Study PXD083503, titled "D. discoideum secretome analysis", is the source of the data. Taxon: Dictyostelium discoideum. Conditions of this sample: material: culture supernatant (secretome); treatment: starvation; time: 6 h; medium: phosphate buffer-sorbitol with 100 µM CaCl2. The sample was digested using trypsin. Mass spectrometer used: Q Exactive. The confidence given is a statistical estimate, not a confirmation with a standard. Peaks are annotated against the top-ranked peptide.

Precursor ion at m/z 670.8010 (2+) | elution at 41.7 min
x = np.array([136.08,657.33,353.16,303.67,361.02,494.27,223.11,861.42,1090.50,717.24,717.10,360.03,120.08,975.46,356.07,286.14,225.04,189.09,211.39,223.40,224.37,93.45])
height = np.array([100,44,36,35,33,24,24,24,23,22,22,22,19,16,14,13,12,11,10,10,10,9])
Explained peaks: 494.27 is y4, 657.33 is y5 +Y, 861.42 is y7 +GF, 975.46 is y8 +N, 1090.50 is y9 +D, 223.11 is a2, 120.08 is imm(F), 136.08 is imm(Y)
Suggested sequence: YSDNGFYAFTR
Assignment confidence: secure
Chemical formula: C62H81N15O19; Calculated mass: 1339.5833 Da; Share of listed intensity explained: 52%; Bond coverage: 5 of 10; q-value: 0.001; Source protein: alpha-amylase (amyA, Q54TS5); Observed mass: 1339.587 Da